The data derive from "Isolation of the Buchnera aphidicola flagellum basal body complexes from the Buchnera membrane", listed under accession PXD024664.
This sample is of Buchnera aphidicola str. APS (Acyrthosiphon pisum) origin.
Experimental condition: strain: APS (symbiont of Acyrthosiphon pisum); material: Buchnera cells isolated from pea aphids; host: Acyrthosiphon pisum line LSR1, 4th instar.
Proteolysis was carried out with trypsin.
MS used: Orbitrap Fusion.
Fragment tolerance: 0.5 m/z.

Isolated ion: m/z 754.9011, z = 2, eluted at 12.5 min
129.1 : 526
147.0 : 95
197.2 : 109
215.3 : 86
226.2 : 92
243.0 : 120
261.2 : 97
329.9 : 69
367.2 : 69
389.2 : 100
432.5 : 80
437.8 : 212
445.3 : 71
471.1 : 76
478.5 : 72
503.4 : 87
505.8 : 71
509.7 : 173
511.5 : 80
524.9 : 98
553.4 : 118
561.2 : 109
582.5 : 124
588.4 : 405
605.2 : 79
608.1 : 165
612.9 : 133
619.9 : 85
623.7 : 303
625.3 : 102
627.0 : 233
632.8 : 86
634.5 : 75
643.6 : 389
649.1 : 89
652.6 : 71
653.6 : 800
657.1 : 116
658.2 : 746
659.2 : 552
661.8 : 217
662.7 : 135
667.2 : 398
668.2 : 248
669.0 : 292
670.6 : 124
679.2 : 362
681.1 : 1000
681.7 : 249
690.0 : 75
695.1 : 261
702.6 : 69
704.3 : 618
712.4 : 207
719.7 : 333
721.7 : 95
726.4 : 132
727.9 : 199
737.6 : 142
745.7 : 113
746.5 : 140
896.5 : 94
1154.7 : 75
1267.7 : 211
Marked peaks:
* 129.1 = y1-H2O
* 147.0 = y1
* 261.2 = y2
* 389.2 = y3
* 503.4 = y4
* 634.5 = y10 2+
* 745.7 = precursor-H2O 2+
* 896.5 = y7
* 1154.7 = y9
* 1267.7 = y10
Candidates:
* KIIEETYENKNK, very likely
Molecular formula: C66H109N17O23; Theoretical neutral mass: 1507.7882 Da; Error: -0.4 ppm; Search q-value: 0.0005; Neutral mass: 1507.788 Da